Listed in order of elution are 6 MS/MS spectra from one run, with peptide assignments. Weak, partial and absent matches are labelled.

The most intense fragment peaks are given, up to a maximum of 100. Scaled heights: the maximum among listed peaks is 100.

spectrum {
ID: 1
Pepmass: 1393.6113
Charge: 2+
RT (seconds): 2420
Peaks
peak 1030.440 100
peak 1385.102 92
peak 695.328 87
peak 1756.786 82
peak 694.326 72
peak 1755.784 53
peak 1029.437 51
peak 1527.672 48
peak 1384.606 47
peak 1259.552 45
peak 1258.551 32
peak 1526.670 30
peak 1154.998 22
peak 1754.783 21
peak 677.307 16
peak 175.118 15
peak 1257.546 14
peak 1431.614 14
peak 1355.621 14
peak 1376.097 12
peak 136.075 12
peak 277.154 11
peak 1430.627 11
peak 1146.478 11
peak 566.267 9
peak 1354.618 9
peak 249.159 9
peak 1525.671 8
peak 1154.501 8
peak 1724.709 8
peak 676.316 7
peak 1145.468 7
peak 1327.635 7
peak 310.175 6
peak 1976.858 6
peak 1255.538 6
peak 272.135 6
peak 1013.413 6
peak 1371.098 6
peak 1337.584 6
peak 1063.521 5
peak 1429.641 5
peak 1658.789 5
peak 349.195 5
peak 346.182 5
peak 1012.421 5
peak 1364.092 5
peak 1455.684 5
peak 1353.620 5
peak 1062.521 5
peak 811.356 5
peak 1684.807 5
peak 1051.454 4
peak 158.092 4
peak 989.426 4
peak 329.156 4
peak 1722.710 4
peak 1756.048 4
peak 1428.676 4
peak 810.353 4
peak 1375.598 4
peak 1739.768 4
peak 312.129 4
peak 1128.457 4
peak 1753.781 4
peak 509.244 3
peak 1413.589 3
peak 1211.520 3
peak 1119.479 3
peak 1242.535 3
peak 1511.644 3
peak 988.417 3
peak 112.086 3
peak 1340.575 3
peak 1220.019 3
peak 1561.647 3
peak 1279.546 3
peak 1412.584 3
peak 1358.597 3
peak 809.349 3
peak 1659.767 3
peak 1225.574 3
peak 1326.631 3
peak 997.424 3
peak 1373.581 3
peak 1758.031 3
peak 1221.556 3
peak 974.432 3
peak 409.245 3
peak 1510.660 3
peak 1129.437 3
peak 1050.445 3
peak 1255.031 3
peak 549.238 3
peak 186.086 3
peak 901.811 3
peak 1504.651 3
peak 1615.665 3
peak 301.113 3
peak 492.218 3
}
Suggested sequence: IYAEAGW(kyn)NRYEGDLDGYDQGYGNR - less likely, 35%
Interpreted peaks: 1385.102 = parent-NH3^2; 694.326 = y6; 1029.437 = y9; 1384.606 = parent-H2O^2; 175.118 = y1; 1257.546 = y11; 136.075 = Y immonium; 277.154 = b2; 1146.478 = y20-H2O^2; 566.267 = y5; 249.159 = a2; 1255.538 = y22^2; 272.135 = y2-NH3; 346.182 = y3; 158.092 = y1-NH3; 989.426 = b17^2; 329.156 = y3-NH3; 1739.768 = b15-H2O; 509.244 = y4; 1511.644 = b13-H2O; 112.086 = R-NH3 immonium; 1340.575 = b11-NH3; 1220.019 = y21^2; 809.349 = y7; 549.238 = y5-NH3; 301.113 = internal DQG; 492.218 = y4-NH3

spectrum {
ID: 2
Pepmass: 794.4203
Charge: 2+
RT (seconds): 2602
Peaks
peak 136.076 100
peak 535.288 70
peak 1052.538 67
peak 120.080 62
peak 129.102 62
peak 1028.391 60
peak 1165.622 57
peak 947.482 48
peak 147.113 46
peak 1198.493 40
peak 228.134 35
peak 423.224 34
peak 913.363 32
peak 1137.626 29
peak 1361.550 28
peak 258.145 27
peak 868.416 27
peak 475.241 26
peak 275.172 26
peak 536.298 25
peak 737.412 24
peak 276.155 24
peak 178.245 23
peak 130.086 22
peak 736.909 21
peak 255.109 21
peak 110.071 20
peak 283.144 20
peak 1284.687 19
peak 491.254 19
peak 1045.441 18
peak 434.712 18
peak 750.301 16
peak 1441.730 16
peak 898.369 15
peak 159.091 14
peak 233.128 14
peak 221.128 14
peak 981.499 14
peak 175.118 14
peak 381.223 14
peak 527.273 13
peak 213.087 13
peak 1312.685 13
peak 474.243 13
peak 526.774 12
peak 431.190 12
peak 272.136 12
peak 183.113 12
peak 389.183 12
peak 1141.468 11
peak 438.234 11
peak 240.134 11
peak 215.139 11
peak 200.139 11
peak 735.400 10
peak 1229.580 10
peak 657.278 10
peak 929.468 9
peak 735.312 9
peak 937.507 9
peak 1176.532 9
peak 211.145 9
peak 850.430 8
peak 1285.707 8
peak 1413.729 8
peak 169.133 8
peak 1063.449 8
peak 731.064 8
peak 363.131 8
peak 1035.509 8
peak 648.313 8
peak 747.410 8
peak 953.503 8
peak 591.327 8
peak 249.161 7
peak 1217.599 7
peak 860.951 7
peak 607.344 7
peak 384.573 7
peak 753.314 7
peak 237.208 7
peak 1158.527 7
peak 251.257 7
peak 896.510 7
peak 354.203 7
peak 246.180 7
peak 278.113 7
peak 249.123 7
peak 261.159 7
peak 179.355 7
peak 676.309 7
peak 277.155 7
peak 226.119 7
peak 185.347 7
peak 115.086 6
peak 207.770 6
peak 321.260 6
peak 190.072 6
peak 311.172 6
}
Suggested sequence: DRPIE(me)ENLALFEK - about even, 45%; else DRPIEE(me)NLALFEK - about even, 45%
Interpreted peaks under the best match: 1052.538 = b9; 120.080 = F immonium; 129.102 = y1-H2O; 1165.622 = b10; 147.113 = y1; 423.224 = y3; 1137.626 = a10; 258.145 = y2-H2O; 868.416 = b7; 737.412 = y12^2 13C; 276.155 = y2; 130.086 = y1-NH3; 736.909 = y12^2; 255.109 = b2-NH3; 1284.687 = a11; 491.254 = b8^2; 434.712 = b7^2; 1441.730 = b12; 981.499 = b8; 527.273 = b9^2 13C; 1312.685 = b11; 526.774 = b9^2; 272.136 = b2; 1413.729 = a12; 1035.509 = b9-NH3; 953.503 = a8; 607.344 = y5; 354.203 = internal PIE(me)

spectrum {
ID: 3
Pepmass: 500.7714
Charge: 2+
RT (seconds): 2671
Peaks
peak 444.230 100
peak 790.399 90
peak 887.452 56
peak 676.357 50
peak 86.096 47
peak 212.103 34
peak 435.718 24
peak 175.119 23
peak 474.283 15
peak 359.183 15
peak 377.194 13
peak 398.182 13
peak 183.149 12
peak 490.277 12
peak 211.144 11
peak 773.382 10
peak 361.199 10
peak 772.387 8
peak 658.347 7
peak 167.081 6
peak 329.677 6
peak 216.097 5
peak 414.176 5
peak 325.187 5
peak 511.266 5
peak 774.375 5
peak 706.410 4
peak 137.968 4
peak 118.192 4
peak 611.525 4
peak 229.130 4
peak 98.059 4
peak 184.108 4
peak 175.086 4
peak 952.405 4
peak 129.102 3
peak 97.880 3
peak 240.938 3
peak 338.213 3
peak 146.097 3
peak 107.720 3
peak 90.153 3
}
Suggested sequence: IPNWIW(ox)R - more likely than not, 70%
Interpreted peaks: 444.230 = y6^2; 790.399 = y5; 887.452 = y6; 676.357 = y4; 86.096 = L/I immonium; 212.103 = internal PN; 435.718 = y6-NH3^2; 175.119 = y1; 359.183 = y2-H2O; 377.194 = y2; 398.182 = internal PNW; 183.149 = a2; 490.277 = y3; 211.144 = b2; 658.347 = y4-H2O; 325.187 = b3; 511.266 = b4; 184.108 = internal PN-CO

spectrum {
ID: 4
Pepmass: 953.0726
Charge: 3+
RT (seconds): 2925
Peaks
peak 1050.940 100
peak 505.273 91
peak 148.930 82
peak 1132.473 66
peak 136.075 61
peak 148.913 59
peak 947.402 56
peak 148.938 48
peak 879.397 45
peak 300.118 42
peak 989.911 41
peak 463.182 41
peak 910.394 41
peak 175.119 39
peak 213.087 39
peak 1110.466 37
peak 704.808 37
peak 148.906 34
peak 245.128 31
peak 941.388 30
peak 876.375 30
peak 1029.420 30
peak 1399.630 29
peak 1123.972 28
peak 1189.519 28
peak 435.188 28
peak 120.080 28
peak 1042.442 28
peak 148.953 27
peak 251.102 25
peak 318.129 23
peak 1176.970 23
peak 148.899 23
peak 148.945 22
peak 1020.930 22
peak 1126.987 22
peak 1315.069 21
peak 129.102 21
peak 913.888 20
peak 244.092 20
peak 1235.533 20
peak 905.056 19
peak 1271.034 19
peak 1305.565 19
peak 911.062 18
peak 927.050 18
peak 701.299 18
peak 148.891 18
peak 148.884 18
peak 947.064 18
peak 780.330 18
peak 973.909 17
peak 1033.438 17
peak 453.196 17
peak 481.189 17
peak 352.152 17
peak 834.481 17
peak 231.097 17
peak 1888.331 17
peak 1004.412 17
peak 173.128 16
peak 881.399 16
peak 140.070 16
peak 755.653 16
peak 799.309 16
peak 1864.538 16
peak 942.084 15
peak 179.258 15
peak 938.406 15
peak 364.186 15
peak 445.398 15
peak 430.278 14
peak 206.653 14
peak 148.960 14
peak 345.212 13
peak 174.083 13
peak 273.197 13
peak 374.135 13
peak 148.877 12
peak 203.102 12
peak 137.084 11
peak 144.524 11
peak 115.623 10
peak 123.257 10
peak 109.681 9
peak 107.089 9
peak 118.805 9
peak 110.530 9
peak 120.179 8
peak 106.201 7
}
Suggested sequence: ETSYIYPGPVQYWGPSDVC(cam)DQTTR + a calcium ion in place of two protons (+37.947 Da) (site open) - about even, 40%
Interpreted peaks: 1050.940 = y18^2; 505.273 = y4; 1132.473 = y19^2; 136.075 = Y immonium; 947.402 = parent-NH3^3; 879.397 = y7; 300.118 = b3-H2O; 463.182 = b4-H2O; 175.119 = y1; 213.087 = b2-H2O; 876.375 = y22^3; 318.129 = b3; 947.064 = parent-H2O^3; 780.330 = y6; 973.909 = y16^2; 453.196 = a4; 481.189 = b4; 352.152 = internal TSY; 231.097 = b2; 364.186 = internal SYI; 203.102 = a2

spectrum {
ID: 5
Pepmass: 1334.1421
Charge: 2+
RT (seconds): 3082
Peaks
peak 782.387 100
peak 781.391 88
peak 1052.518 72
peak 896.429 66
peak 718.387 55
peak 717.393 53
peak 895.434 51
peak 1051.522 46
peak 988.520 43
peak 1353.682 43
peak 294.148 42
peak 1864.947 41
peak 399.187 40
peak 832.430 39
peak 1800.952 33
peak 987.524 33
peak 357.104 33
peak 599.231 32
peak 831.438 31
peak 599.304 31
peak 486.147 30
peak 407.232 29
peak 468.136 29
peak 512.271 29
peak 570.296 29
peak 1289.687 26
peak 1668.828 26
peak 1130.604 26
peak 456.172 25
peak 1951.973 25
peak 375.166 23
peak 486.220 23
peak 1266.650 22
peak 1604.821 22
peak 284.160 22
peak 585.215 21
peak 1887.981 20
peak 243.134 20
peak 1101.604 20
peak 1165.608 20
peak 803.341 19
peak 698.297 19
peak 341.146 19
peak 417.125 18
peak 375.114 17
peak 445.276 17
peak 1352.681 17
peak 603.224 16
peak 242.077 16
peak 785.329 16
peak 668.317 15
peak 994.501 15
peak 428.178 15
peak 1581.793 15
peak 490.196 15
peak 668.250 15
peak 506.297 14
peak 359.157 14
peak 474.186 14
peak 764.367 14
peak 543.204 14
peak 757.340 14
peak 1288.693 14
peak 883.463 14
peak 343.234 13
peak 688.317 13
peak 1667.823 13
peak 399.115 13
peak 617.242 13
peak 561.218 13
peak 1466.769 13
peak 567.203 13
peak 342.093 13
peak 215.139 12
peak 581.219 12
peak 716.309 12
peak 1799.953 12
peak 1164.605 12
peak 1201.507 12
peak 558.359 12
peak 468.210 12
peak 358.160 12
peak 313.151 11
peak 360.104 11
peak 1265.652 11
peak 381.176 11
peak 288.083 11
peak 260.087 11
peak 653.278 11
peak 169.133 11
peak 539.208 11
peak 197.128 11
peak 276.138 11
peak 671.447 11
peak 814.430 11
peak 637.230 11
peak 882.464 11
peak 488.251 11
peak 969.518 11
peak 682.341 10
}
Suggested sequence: IEDDGSVSPVSDISTLGVN(deam)PNYLM(ox)K - about even, 60%; else IEDDGSVSPVSDISTLGVNPN(deam)YLM(ox)K - less likely, 10%
Interpreted peaks under the best match: 782.387 = y14-H2O^2; 781.391 = y6; 1052.518 = y9; 896.429 = y7; 717.393 = y6-CH4SO; 1353.682 = y12; 294.148 = y2; 1864.947 = y17; 399.187 = internal PVSD; 1800.952 = y17-CH4SO; 599.231 = b6-H2O; 599.304 = internal PVSDIS; 407.232 = y3; 512.271 = internal PVSDI; 570.296 = y4; 1668.828 = y15; 1951.973 = y18; 375.166 = internal PNY; 1266.650 = y11; 1604.821 = y15-CH4SO; 284.160 = internal VSP; 1887.981 = y18-CH4SO; 243.134 = b2; 1165.608 = y10; 803.341 = b8; 698.297 = b7-H2O; 417.125 = internal EDDG; 375.114 = internal DDGS; 242.077 = internal DGS-H2O; 785.329 = b8-H2O; 1581.793 = y14; 490.196 = internal N(deam)PNY; 506.297 = y4-CH4SO; 359.157 = internal DGSV; 764.367 = y6-NH3; 343.234 = y3-CH4SO; 688.317 = a7; 617.242 = b6; 1466.769 = y13; 342.093 = internal EDD-H2O; 215.139 = a2; 716.309 = b7; 1201.507 = b12; 358.160 = b3; 360.104 = internal EDD; 288.083 = internal DDG; 260.087 = internal DGS; 276.138 = y2-H2O; 488.251 = internal PNYL

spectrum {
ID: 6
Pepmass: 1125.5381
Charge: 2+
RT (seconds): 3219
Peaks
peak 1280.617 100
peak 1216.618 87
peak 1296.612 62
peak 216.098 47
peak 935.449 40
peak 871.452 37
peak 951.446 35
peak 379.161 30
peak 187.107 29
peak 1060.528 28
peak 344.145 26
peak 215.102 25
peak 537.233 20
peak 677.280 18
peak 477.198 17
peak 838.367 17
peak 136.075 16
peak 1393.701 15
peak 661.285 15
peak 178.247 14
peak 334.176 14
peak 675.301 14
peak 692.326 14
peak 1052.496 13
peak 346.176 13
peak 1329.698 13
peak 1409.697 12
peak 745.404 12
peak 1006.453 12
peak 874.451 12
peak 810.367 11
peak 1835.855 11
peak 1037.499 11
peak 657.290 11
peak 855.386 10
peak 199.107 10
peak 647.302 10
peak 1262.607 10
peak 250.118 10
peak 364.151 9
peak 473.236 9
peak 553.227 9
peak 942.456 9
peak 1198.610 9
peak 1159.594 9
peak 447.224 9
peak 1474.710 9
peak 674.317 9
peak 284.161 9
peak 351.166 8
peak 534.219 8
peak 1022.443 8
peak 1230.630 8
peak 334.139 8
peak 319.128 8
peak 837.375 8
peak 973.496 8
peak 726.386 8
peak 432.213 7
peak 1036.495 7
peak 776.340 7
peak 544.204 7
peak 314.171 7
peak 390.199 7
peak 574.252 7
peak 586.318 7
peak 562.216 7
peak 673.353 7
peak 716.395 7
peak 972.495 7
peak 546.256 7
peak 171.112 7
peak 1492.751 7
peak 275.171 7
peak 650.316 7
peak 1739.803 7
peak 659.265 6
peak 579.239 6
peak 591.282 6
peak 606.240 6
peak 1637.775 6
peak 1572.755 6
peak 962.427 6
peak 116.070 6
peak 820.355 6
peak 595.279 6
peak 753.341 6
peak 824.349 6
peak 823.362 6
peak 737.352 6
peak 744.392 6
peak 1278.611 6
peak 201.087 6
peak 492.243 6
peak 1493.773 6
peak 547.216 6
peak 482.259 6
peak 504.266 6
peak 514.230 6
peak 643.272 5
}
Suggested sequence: TNYEGLYIP(ox)FTPTSIM(ox)DGAK - about even, 50%; else TNYEGLYIPFTP(ox)TSIM(ox)DGAK - less likely, 15%
Interpreted peaks under the best match: 1296.612 = y12; 216.098 = b2; 935.449 = y9; 871.452 = y9-CH4SO; 379.161 = b3; 537.233 = y5; 136.075 = Y immonium; 661.285 = b6-NH3; 334.176 = internal GLY; 346.176 = internal FTP; 1409.697 = y13; 647.302 = internal P(ox)FTPTS; 473.236 = y5-CH4SO; 447.224 = internal FTPT; 351.166 = a3; 973.496 = y10-CH4SO 13C; 1036.495 = y10; 390.199 = y4; 586.318 = y6-CH4SO; 673.353 = y7-CH4SO; 972.495 = y10-CH4SO; 546.256 = internal PTSIM(ox); 275.171 = y3; 650.316 = y6; 1572.755 = y14; 824.349 = b7-NH3; 823.362 = b7-H2O; 737.352 = y7; 1278.611 = y12-H2O; 547.216 = b5-H2O

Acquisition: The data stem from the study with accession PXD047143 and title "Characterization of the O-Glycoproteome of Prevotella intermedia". Source species: Prevotella intermedia ATCC 25611 = DSM 20706. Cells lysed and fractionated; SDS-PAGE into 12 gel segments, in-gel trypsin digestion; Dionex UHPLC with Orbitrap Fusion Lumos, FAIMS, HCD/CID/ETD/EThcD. Sample details: strain: ATCC 25611. The proteins were cleaved with trypsin. The instrument used was Orbitrap Fusion Lumos.